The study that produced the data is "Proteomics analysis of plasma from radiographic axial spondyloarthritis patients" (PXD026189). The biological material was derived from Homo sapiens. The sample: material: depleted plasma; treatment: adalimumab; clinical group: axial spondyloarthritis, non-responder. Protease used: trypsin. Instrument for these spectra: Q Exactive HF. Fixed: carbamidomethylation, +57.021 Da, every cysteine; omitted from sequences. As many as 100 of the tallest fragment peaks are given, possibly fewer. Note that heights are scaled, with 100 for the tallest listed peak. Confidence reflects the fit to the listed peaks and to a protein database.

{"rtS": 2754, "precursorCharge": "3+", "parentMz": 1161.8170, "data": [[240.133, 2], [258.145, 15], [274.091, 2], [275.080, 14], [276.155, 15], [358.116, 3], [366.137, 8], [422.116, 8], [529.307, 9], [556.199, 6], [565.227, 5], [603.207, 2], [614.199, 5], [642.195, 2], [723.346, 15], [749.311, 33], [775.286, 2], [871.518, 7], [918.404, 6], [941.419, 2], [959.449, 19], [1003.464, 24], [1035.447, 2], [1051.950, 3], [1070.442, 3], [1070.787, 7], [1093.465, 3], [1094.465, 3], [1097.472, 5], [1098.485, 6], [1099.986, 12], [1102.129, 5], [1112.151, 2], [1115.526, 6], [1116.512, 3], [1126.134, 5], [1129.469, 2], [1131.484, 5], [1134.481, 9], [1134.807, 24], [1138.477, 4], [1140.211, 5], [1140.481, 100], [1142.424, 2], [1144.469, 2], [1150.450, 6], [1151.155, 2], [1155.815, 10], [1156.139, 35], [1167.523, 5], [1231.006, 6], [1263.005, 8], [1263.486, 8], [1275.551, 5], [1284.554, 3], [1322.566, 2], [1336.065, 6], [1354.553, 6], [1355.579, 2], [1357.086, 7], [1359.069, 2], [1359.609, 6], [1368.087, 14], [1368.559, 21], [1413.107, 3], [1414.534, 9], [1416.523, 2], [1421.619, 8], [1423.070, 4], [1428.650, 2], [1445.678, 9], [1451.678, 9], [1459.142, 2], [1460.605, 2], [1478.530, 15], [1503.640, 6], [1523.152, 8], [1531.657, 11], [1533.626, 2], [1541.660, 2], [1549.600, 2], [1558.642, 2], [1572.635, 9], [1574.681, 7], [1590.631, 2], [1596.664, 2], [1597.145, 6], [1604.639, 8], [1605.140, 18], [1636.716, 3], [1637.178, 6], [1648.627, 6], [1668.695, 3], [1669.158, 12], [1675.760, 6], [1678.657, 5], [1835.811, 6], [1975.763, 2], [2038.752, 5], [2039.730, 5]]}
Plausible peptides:
1) CNM(+15.99)GYEYSERGDAVCTESGWRPLPSCEEK: confident
Modifications: oxidation on M3; Calculated mass: 3482.4272 Da; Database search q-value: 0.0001; Organism: Homo sapiens; Order not fixed by the main ion series: C1-N2, G4-Y5, S8-E9, R10-D12, T16-E17, S18-R21, P22-L23, P24-S25, C26-E27
Peak labels:
| m/z | ion |
|---|---|
| 1140.48 | parent-CH4SO^3 |
| 1156.14 | parent-NH3^3 |
| 749.31 | y6 |
| 1003.46 | y17^2 |
| 959.45 | y8 |
| 1605.14 | b27^2 iso1 |
| 276.16 | y2 |
| 723.35 | y12^2 |
| 1478.53 | b12 |
| 258.15 | y2-H2O |
| 275.08 | b2 |
| 1368.09 | b23^2 |
| 1669.16 | b28^2 |
| 1531.66 | y26^2 |
| 1155.82 | parent-H2O^3 |
| 1414.53 | b12-CH4SO |
| 1445.68 | y12 |
| 422.12 | b3 |
| 1421.62 | y24^2 |
| 1263.01 | b21^2 |
| 1523.15 | y26-NH3^2 |
| 1604.64 | b27^2 |
| 1357.09 | y23^2 |
| 1675.76 | y14 |
| 918.40 | y15^2 |
| 1648.63 | b14 |
| 1835.81 | y15 |
| 1275.55 | y22^2 |
| 565.23 | y4 |
| 1167.52 | y20^2 |
| 2038.75 | b17 |
| 358.12 | b3-CH4SO |
| 1413.11 | y24-NH3^2 |
| 1051.95 | y18-H2O^2 |
| 642.20 | b5 |
| 1596.66 | y27-NH3^2 |
| 603.21 | int PSCEE |
| 1428.65 | y12-NH3 |
| 775.29 | b13^2 |
| 1359.07 | b23-H2O^2 |